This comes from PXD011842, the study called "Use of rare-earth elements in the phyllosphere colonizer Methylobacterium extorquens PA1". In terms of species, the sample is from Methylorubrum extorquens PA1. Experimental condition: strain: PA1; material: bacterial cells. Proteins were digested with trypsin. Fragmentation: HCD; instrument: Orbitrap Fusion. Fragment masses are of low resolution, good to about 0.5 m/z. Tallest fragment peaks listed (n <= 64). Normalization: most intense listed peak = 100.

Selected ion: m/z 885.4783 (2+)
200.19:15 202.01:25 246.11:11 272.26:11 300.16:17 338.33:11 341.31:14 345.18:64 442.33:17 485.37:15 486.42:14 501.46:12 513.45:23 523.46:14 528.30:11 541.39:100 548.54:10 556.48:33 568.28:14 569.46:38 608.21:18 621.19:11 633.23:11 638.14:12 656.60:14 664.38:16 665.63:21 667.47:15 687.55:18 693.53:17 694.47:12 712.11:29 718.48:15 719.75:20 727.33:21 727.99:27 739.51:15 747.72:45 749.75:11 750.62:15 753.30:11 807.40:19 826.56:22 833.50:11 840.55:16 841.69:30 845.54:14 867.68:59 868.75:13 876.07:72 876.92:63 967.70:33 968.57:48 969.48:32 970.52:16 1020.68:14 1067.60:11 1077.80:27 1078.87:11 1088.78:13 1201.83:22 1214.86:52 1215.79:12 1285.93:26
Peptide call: YLAHAHGGPLALPEAPR
Assignment confidence: high
Elemental formula: C81H124N24O21
Calculated mass: 1768.9373 Da
Error: +2.7 ppm
Intensity explained: 32%
Bonds covered: 9 of 16
Precursor neutral mass: 1768.942 Da
Fragment annotation: 272.26 y2, 485.37 b4, 556.48 b5, 569.46 y5, 608.21 y12(2+), 693.53 b6, 712.11 y14(2+), 747.72 y15(2+), 750.62 b7, 876.07 prec-H2O(2+), 1020.68 y10, 1077.80 y11, 1078.87 y11 M+1, 1088.78 b11, 1201.83 b12, 1214.86 y12, 1215.79 y12 M+1, 1285.93 y13